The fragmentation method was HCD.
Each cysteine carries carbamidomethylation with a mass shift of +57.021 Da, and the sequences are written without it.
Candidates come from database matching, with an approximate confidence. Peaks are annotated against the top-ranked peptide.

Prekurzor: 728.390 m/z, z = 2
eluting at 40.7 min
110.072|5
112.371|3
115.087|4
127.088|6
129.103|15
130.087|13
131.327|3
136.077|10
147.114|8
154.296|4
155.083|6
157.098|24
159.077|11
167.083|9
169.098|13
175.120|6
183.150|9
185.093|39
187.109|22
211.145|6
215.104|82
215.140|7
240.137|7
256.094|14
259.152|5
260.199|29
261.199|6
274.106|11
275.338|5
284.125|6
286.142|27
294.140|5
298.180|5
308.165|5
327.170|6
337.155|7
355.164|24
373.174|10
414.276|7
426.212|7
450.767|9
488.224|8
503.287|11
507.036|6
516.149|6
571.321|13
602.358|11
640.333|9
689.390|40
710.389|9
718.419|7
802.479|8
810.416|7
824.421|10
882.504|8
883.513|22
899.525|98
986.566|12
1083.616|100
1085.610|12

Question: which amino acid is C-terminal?
Lysine (K)

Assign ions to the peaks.
y1-H2O	129.103
y1-NH3	130.087
y1	147.114
internal SP-CO	157.098
internal AS	159.077
internal SP-H2O	167.083
internal PL-CO	183.150
internal SP	185.093
a2	187.109
internal PL	211.145
b2	215.104
internal DAS-H2O	256.094
y2	260.199
internal DAS	274.106
b3	286.142
internal SPL	298.180
b4-H2O	355.164
b4	373.174
y4	503.287
y5	602.358
internal PLSVQD	640.333
y6	689.390
y7	802.479
y8-NH3	882.504
y8	899.525
y9	986.566
y10	1083.616

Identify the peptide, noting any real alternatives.
VDASPSPLSVQDLK, almost certain